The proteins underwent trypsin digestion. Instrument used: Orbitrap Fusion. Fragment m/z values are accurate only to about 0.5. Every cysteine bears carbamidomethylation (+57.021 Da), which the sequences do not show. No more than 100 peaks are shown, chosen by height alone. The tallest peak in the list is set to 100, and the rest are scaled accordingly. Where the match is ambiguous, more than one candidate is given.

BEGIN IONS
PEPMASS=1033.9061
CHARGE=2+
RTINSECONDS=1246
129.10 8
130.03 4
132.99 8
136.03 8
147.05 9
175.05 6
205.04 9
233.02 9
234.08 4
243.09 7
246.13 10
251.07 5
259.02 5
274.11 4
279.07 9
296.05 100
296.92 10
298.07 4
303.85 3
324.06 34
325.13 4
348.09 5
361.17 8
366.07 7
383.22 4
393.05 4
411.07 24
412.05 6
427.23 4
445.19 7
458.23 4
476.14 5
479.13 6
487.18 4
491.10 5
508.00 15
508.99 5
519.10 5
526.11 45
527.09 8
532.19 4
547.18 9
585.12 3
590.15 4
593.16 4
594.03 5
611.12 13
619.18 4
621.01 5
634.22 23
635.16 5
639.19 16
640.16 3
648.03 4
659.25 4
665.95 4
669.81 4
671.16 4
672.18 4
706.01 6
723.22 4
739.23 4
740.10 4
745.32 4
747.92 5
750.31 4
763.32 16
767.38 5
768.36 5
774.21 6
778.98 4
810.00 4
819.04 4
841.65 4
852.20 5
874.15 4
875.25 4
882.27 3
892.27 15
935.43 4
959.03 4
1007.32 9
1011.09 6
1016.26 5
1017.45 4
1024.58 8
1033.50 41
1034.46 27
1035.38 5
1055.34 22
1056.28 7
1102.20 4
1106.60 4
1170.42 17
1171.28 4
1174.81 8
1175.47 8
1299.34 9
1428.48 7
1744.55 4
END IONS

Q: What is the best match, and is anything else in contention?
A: CYSDIEEDYEESGEDVK - 0.99

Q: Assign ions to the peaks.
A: 129.10: y1-H2O | 132.99: a1 | 136.03: immonium Y | 147.05: y1 | 246.13: y2 | 296.05: a2 | 324.06: b2 | 361.17: y3 | 383.22: a3 | 393.05: b3-H2O | 411.07: b3 | 412.05: b3 13C | 508.00: b4-H2O | 508.99: b4-H2O 13C | 526.11: b4 | 527.09: b4 13C | 547.18: y5 | 611.12: a5 | 634.22: y6 | 635.16: y6 13C | 639.19: b5 | 640.16: b5 13C | 745.32: y7-H2O | 750.31: b6-H2O | 763.32: y7 | 768.36: b6 | 875.25: y8-NH3 | 892.27: y8 | 1024.58: parent-H2O 2+ | 1055.34: y9 | 1056.28: y9 13C | 1170.42: y10 | 1171.28: y10 13C | 1175.47: b9 | 1299.34: y11 | 1428.48: y12

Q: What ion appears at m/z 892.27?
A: m/z 892.27 is assigned as y8, that is, the last 8 residues (EESGEDVK), charge 1+.

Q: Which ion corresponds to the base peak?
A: The signal at m/z 296.05 corresponds to a2, namely the first 2 residues (CY), charge 1+, minus CO.